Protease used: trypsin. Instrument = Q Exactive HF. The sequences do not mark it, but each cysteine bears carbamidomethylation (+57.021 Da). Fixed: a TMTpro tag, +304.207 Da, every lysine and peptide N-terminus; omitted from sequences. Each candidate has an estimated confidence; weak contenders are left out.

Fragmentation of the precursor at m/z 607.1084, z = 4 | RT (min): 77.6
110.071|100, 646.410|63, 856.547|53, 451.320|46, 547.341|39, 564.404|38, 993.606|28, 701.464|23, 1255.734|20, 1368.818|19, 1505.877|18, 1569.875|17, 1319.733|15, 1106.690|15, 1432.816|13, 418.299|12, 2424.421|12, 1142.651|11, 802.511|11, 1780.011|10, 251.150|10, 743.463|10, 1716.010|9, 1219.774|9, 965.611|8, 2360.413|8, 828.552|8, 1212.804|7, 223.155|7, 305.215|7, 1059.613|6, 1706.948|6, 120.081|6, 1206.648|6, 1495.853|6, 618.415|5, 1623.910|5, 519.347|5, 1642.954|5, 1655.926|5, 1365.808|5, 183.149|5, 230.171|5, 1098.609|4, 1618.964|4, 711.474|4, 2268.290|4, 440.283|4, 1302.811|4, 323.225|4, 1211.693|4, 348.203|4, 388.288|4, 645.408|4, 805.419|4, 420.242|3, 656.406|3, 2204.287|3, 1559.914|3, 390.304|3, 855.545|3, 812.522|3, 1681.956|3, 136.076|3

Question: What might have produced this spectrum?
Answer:
1) IEVPLHLLM[Oxidation]EQTHLK [very strong]

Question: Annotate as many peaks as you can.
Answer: 110.071: Imm-H; 223.155: internal-LH-CO; 251.150: internal-LH; 305.215: whole tag; 348.203: internal-PLH; 390.304: a1; 418.299: b1; 451.320: y1; 519.347: a2; 547.341: b2; 564.404: y2; 618.415: a3; 646.410: b3; 701.464: y3; 743.463: b4; 802.511: y4; 828.552: a5; 856.547: b5; 965.611: a6; 993.606: b6; 1059.613: y6; 1106.690: b7; 1142.651: y7-CH4SO; 1206.648: y7; 1219.774: b8; 1255.734: y8-CH4SO; 1302.811: b9-CH4SO; 1319.733: y8; 1368.818: y9-CH4SO; 1432.816: y9; 1495.853: b10; 1505.877: y10-CH4SO; 1559.914: b11-CH4SO; 1569.875: y10; 1618.964: y11-CH4SO; 1623.910: b11; 1706.948: b12-H2O; 1716.010: y12-CH4SO; 1780.011: y12

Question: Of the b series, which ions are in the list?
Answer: b1, b2, b3, b4, b5, b6, b7, b8, b10 and b11.